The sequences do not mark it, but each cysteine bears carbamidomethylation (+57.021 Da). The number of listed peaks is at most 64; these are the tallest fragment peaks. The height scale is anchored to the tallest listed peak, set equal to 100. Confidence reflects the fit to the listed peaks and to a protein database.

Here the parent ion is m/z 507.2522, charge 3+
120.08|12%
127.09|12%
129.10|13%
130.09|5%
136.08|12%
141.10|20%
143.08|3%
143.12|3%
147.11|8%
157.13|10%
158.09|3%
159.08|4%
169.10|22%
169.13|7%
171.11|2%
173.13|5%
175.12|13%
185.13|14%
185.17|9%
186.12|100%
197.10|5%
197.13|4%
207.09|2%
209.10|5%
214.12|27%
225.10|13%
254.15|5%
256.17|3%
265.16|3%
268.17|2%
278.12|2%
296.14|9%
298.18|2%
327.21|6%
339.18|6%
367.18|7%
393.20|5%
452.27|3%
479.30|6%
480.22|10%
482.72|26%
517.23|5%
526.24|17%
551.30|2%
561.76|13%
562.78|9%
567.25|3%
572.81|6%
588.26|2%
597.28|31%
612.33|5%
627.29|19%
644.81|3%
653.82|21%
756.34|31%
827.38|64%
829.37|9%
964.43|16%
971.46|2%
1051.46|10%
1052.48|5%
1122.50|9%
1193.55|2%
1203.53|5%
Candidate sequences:
1. NVIAASHAEFSSMR | 99%
Molecular formula: C64H102N20O21S
Calculated monoisotopic mass: 1518.7249 Da
Precursor error: +6.5 ppm
Observed mass: 1518.735 Da
Residues whose order the peaks leave open: N1-V2, S12-M13
Labelled peaks:
imm(F)	120.08
internal AA	143.08
internal IA-CO	157.13
y1-NH3+	158.09
internal AS	159.08
y1+	175.12
internal IA	185.13
a2+	186.12
internal SH-CO	197.10
internal SH-H2O	207.09
internal HA	209.10
b2+	214.12
internal SH	225.10
internal IAA	256.17
internal ASH-H2O	278.12
internal ASH	296.14
b3+	327.21
internal AASH	367.18
y3+	393.20
y4+	480.22
y8++	482.72
y9-H2O++	517.23
y9++	526.24
y10++	561.76
y11-H2O++	588.26
y11++	597.28
y5+	627.29
y12-H2O++	644.81
y12++	653.82
y6+	756.34
y7+	827.38
y8+	964.43
y9+	1051.46
y10+	1122.50
y11+	1193.55

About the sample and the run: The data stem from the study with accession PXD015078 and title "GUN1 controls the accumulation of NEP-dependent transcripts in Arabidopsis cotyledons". The sample was sourced from Arabidopsis thaliana. The peptides result from digestion with trypsin. Instrument used: Q Exactive.